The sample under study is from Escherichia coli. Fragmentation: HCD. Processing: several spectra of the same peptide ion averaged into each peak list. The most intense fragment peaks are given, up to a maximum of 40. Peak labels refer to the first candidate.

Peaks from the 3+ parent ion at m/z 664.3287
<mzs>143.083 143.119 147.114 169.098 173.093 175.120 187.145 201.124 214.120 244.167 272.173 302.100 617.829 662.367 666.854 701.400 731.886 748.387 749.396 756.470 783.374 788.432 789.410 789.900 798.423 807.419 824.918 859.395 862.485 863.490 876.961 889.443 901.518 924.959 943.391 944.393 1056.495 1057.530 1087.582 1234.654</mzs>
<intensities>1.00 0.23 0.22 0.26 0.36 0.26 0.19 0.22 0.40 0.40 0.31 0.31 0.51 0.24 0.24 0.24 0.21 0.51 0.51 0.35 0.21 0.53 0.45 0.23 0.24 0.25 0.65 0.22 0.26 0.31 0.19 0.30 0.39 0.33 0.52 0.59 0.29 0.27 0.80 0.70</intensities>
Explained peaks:
143.083  b2
147.114  y1
169.098  internal AP
201.124  internal LS
214.120  b3
244.167  y2
302.100  internal ADD
617.829  y12++
701.400  y7
731.886  y14++
788.432  y8
824.918  y16++
889.443  y17++
901.518  y9
924.959  y18++
1087.582  y11
1234.654  y12
Rank 1: AAAEADDIFGELSSGKNAPK - near certain
Formula: C85H135N23O32; Monoisotopic mass: 1989.9643 Da; Matched intensity: 51%; Protein: Tol-Pal system protein TolA (tolA, P19934); Location: 290-309; Species: Escherichia coli; Order not fixed by the main ion series: A5-D6, D7-I8, G10-E11, S14-A18